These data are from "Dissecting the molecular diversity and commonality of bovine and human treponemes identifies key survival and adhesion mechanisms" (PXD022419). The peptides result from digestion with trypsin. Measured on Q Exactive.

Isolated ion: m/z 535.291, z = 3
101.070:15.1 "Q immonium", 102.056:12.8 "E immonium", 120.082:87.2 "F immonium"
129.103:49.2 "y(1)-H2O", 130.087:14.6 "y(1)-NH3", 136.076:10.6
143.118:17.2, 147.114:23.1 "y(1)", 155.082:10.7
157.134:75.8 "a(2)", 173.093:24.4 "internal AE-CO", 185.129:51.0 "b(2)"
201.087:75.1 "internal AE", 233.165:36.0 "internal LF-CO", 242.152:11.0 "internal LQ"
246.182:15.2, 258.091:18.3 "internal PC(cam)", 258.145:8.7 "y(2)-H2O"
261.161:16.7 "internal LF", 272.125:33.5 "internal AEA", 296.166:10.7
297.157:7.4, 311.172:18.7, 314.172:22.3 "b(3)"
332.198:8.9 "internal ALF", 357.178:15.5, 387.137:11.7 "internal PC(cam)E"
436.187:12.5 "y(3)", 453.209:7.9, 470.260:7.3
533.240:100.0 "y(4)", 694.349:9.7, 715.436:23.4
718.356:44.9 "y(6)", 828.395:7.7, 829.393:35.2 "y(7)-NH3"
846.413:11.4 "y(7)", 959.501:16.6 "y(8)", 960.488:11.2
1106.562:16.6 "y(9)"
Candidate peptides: {"LAEALFLQGKPC(cam)EK": 0.99}
Mods: carbamidomethylation on C12 | Formula: C72H118N18O21S | Theoretical neutral mass: 1602.8440 Da | Intensity explained: 83% | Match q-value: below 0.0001 | Neutral mass: 1602.851 Da | Stretches of unproven order: L1-A2, A4-L5, G9-K10, C12-E13